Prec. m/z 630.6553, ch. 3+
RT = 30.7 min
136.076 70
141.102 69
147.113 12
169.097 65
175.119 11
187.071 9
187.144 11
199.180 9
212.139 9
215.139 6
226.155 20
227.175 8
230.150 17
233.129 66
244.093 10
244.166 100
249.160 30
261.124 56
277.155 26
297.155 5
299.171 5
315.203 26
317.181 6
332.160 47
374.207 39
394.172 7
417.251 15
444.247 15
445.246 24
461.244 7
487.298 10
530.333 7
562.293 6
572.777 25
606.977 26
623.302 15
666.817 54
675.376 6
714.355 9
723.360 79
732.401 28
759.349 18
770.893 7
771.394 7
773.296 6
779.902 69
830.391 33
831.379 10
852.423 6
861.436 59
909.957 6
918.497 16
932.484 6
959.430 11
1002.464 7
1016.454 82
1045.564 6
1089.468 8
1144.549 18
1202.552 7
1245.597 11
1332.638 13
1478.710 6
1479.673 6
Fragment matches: y1 +K (147.113); y2 +P (244.166); y3 +A (315.203); y4 +E (444.247); y7 +EGE (759.349); y8 +A (830.391); y9 +E (959.430); y10 +G (1016.454); y11 +K (1144.549); y11++ (572.777); y12 +T (1245.597); y12++ (623.302); y13 +S (1332.638); y13++ (666.817); y14++ +L (723.360); y15++ +L (779.902); y16++ +Y (861.436); y17++ +P (909.957); y17+++ (606.977); b2 +AP (169.097); b3 +Y (332.160); b4 +L (445.246); y2-H2O (226.155); y14-H2O++ (714.355); y15-H2O++ (770.893); y15-NH3++ (771.394); y16-H2O++ (852.423); a2 (141.102); a4 (417.251); internal-GE (187.071); internal-LL-CO (199.180); internal-TK-H2O (212.139); internal-LL (227.175); internal-TK (230.150); internal-PY-CO (233.129); internal-YL-CO (249.160); internal-PY (261.124); internal-YL (277.155); internal-STK-H2O (299.171); internal-STK (317.181); internal-PYL (374.207); internal-PYLLST (675.376); Imm-Y (136.076)
Assignment: APYLLSTKGEAEGEEAPK (prob. 0.99)
PTMs: none | Elemental formula: C83H132N20O30 | Backbone bonds with an ion: 15 of 17 | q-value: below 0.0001 | Protein match: 4Fe-4S ferredoxin-type domain-containing protein (FRAAL6636, Q0RBC7) | Residues: 323-340 | Organism: Frankia alni

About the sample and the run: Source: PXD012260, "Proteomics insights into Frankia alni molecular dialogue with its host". Species of origin: Frankia alni ACN14a. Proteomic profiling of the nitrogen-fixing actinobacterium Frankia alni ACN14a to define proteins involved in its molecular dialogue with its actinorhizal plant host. Sample conditions: strain: ACN14a. Proteolysis was carried out with trypsin. Tandem mass spectra were obtained on Q Exactive.